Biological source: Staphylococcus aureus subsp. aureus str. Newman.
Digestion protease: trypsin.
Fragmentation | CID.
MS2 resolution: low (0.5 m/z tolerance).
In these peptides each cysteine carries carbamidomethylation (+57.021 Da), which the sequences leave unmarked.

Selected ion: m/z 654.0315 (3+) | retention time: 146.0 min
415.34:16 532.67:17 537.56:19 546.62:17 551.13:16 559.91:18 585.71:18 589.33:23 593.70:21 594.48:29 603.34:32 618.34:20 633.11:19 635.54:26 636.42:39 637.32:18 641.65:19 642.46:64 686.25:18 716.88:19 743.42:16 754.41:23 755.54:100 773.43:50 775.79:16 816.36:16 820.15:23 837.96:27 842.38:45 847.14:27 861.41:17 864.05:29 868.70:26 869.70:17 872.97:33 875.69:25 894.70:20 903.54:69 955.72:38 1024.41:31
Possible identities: {"SQFK(+8)DEVYSLLNIFLK(+8)": 0.99}
Chemical formula: C80[13C]12H142N16[15N]4O26 | Monoisotopic mass: 1959.0688 Da | Intensity explained: 55% | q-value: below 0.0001 | Source protein: Biofilm operon icaADBC HTH-type negative transcriptional regulator IcaR (icaR, A6QKF4) | Position in protein: 170-185 | Protein's organism: Staphylococcus aureus
Matched peaks:
y3 415.34
y5 642.46
y6 755.54
y7 868.70
y8 955.72
y9++ 559.91
y14++ 872.97
b6 743.42
b7 842.38
b10++ 603.34
b12++ 716.88
b13++ 773.43
b14++ 847.14
b15++ 903.54
b10-H2O++ 594.48
b15-H2O++ 894.70
y7 isotope 869.70